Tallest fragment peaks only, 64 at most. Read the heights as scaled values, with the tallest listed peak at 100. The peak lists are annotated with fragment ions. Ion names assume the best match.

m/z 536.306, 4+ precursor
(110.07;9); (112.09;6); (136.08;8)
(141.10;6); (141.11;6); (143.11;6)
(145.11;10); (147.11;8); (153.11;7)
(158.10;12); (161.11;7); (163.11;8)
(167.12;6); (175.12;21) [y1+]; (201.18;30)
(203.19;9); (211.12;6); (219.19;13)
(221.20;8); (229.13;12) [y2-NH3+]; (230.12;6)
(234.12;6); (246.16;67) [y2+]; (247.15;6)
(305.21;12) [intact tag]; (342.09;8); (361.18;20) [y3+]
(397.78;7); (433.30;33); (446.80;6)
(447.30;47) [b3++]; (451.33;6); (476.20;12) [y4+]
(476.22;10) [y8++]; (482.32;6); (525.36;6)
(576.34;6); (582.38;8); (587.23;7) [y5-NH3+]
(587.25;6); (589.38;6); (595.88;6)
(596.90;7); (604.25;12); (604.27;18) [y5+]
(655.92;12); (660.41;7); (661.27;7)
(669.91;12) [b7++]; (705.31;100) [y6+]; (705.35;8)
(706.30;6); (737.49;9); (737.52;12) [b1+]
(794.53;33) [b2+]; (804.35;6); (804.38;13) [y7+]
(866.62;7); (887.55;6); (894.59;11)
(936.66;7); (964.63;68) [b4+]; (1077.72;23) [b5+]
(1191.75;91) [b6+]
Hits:
1. (itraq8)-K(itraq8)GVAINFVTQDDAR [firm, 99%]
PTMs: an iTRAQ 8-plex tag on the N-terminus and an iTRAQ 8-plex tag on K1 | Theoretical neutral mass: 2141.2054 Da | Matched intensity: 59% | Backbone bonds with an ion: 13 of 13 | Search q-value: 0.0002 | Measured neutral mass: 2141.195 Da

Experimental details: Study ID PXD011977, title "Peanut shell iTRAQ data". The biological source of the sample is Arachis hypogaea. Experimental condition: run type: fraction series; material: shell; extract: high-pH reversed-phase peptide fraction; itraq channels: mixed treatment conditions. Digestion was done with trypsin. Spectra from TripleTOF 5600.